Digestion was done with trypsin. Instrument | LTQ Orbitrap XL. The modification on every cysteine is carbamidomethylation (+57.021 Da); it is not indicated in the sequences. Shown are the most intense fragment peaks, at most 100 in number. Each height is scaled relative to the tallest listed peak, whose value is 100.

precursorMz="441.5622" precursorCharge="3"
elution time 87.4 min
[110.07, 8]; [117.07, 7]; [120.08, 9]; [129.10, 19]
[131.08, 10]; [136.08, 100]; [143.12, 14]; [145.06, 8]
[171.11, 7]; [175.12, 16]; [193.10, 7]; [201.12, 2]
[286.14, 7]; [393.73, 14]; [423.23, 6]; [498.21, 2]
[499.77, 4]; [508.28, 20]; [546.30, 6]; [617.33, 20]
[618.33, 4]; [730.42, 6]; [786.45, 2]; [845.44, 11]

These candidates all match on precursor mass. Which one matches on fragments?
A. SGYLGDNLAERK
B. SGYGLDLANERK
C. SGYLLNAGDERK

Candidate B.

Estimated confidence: confident, 99%
Assigned peaks:
117.07	a2
129.10	y1-H2O
136.08	Imm-Y
143.12	internal-GL-CO
145.06	b2
171.11	internal-GL
286.14	internal-GLD
423.23	y7^2+
499.77	y9-NH3^2+
508.28	y9^2+
546.30	y4
617.33	y5
618.33	y11^2+
730.42	y6
845.44	y7